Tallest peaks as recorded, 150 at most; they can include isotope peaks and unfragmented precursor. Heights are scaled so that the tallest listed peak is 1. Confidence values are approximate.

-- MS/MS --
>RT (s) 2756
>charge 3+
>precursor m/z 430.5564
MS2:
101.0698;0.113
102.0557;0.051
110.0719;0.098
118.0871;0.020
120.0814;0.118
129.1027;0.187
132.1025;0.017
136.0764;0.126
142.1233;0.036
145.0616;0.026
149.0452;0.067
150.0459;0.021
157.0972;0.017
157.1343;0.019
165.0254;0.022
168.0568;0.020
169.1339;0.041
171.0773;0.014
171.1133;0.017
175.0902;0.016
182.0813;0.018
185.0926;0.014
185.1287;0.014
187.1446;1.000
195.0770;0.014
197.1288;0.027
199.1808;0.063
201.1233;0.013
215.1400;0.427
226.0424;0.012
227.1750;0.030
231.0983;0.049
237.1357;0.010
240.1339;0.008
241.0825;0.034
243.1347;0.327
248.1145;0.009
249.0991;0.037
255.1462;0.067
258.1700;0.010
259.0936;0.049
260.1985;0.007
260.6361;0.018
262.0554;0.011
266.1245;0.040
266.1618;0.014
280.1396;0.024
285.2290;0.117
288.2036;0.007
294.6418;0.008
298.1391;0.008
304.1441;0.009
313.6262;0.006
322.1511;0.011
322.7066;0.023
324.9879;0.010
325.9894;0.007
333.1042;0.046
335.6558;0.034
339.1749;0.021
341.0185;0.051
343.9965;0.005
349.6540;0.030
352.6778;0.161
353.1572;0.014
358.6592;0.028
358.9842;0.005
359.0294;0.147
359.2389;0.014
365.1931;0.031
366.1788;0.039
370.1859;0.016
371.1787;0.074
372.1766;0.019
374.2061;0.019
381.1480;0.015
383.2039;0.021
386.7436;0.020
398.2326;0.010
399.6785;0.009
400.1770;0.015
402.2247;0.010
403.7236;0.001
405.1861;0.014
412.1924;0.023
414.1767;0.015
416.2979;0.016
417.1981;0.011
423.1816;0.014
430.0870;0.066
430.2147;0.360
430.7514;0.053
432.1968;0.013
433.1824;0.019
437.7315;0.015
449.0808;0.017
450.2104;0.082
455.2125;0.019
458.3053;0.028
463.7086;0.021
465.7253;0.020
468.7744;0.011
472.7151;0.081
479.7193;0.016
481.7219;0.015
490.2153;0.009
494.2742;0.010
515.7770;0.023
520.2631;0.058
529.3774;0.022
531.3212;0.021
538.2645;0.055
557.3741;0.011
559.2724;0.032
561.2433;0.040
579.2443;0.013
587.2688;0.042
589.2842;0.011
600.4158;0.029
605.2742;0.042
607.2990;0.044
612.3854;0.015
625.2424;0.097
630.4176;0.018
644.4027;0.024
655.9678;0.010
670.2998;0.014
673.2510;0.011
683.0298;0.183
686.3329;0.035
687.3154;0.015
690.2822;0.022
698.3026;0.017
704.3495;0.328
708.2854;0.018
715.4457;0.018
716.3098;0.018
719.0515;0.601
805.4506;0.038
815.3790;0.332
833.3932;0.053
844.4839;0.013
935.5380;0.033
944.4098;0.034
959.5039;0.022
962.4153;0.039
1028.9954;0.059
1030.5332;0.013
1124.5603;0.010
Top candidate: TLLEEPSHQHV
Estimated confidence: 99%
Modifications: none | Formula: C56H88N16O19 | Mass error: +4.8 ppm | Source protein: Centrosome-associated protein 350 (CEP350, Q5VT06) | Species: Homo sapiens | Measured neutral mass: 1288.647 Da
Peak assignments:
| m/z | ion |
|---|---|
| 101.0698 | Imm-Q |
| 102.0557 | Imm-E |
| 110.0719 | Imm-H |
| 118.0871 | y1 |
| 157.0972 | internal PS-28 |
| 185.0926 | internal PS |
| 187.1446 | a2 |
| 197.1288 | b2-18 |
| 199.1808 | internal LL-28 |
| 215.1400 | b2 |
| 227.1750 | internal LL |
| 231.0983 | internal EE-28 |
| 237.1357 | y2-18 |
| 241.0825 | internal EE-18 |
| 243.1347 | internal LE |
| 255.1462 | y2 |
| 259.0936 | internal EE |
| 260.6361 | y4^2 |
| 266.1245 | internal HQ |
| 304.1441 | internal PSH-18 |
| 322.1511 | internal PSH |
| 352.6778 | y6^2 |
| 353.1572 | internal SHQ |
| 365.1931 | y3-18 |
| 366.1788 | y3-17 |
| 372.1766 | internal LEE |
| 383.2039 | y3 |
| 417.1981 | y7^2 |
| 450.2104 | internal PSHQ |
| 472.7151 | y8-18^2 |
| 481.7219 | y8^2 |
| 490.2153 | internal SHQH |
| 520.2631 | y4 |
| 538.2645 | y9^2 |
| 587.2688 | internal PSHQH |
| 589.2842 | y5-18 |
| 607.2990 | y5 |
| 686.3329 | y6-18 |
| 704.3495 | y6 |
| 815.3790 | y7-18 |
| 833.3932 | y7 |

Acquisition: The sample under study is from Homo sapiens. Experimental condition: extract: MHC class I immunoprecipitated peptides. No digest: the peptides were measured without adding a protease. Which instrument? orbitrap.